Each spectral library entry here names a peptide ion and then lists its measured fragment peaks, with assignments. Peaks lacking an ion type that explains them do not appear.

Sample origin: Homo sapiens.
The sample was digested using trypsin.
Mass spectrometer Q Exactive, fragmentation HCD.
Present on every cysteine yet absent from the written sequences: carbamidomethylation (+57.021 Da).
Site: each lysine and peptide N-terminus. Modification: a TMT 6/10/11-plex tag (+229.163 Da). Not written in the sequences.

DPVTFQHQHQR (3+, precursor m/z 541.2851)
101.071 179 Imm-Q
110.071 640 Imm-H
120.081 567 Imm-F
175.119 565 y1+
230.170 607 cleaved tag
266.125 308 internal-QH
276.134 163 internal-FQ
345.198 999 b1+
353.181 263 y5++
440.237 728 y3+
442.250 517 b2+
513.326 195 a3+
568.296 842 y4+
624.357 450 b4-H2O+
642.367 654 b4+
705.354 544 y5+
771.432 181 b5-H2O+
833.415 367 y6+
917.494 423 b6+
Probability correct: 99%

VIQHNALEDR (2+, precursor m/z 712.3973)
110.071 228 Imm-H
112.087 53 Imm-R-NH3
158.093 85 y1-NH3+
175.119 855 y1+
230.170 999 cleaved tag
252.109 111 internal-HN
266.125 67 internal-QH
290.146 435 y2+
301.244 571 a1+
329.239 732 b1+
379.209 74 internal-IQH
402.732 79 b5-NH3++
411.246 583 b5++
414.329 65 a2+
419.189 91 y3+
427.710 63 y7++
436.232 59 internal-HNAL
438.252 73 b6-NH3++
442.324 324 b2+
446.765 516 b6++
493.252 54 internal-IQHN
567.829 56 b8++
570.383 526 b3+
603.312 104 y5+
679.450 52 a4+
700.328 75 y6-NH3+
703.392 68 precursor-H2O++
703.886 119 precursor-NH3++
707.443 224 b4+
717.356 206 y6+
821.486 149 b5+
854.414 363 y7+
864.531 51 a6+
892.524 127 b6+
964.463 66 y8-H2O+
965.446 71 y8-NH3+
982.474 258 y8+
1095.557 514 y9+
1134.646 76 b8+
1249.678 165 b9+
Probability correct: 99%

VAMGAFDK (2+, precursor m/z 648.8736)
120.081 31 Imm-F
230.170 999 cleaved tag
260.107 22 internal-AMG
301.244 354 a1+
329.239 412 b1+
331.144 17 internal-AMGA
372.281 56 a2+
376.276 586 y1+
400.276 400 b2+
491.303 93 y2+
503.322 52 a3+
531.317 140 b3+
588.339 156 b4+
631.381 53 a5+
638.372 132 y3+
659.376 150 b5+
709.410 52 y4+
766.431 195 y5+
778.449 31 a6+
806.444 66 b6+
897.471 183 y6+
921.471 238 b7+
968.508 311 y7+
Probability correct: 99%

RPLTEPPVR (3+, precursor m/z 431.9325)
102.055 78 Imm-E
112.087 67 Imm-R-NH3
158.092 112 y1-NH3+
169.134 69 internal-PV-CO
175.119 647 y1+
193.639 66 b1++
197.129 64 internal-PV
230.170 325 cleaved tag
234.650 128 y4++
294.182 51 internal-PPV
312.192 76 internal-PLT
340.227 86 b4-H2O++
349.232 119 b4++
354.214 124 y3-NH3+
371.240 359 y3+
404.747 65 b5-H2O++
413.754 965 b5++
451.267 157 y4-NH3+
453.275 79 b6-H2O++
462.280 762 b6++
466.298 65 b2-NH3+
468.293 999 y4+
510.807 137 b7++
579.326 61 y5-H2O+
579.383 233 b3-NH3+
597.339 86 y5+
680.432 93 b4-NH3+
698.385 107 y6+
809.471 53 b5-NH3+
826.500 50 b5+
908.521 165 y8+
Probability correct: 99%